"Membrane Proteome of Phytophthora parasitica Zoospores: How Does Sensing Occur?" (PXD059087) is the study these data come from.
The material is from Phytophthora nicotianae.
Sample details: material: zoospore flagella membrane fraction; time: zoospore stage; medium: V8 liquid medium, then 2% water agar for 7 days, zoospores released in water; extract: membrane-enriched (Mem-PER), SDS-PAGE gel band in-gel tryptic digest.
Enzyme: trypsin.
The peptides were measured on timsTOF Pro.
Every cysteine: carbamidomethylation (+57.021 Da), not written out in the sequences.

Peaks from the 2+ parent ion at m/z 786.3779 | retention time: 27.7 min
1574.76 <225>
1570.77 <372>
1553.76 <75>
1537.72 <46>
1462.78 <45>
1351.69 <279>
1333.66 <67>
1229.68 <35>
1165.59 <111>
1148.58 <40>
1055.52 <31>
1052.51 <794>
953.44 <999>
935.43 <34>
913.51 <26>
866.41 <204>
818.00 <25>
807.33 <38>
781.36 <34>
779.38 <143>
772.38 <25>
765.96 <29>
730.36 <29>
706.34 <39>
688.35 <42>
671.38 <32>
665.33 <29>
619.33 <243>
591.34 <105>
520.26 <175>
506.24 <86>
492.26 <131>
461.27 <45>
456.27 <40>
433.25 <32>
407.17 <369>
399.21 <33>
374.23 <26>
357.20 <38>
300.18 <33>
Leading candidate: YGWIVSSCSASNLK
Confidence: 0.99
PTMs: only the fixed ones
Theoretical neutral mass: 1570.7450 Da
Mass error: -2.4 ppm
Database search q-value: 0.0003
Stretches of unproven order: Y1-G2, C8-A10, S11-K14
Assigned peaks: b3 = 407.17; y4 = 461.27; a4 = 492.26; b4 = 520.26; b5 = 619.33; b6-H2O = 688.35; y7 = 779.38; y8 = 866.41; y9-H2O = 935.43; y9 = 953.44; y10 = 1052.51; y11-NH3 = 1148.58; y11 = 1165.59; y12-H2O = 1333.66; y12 = 1351.69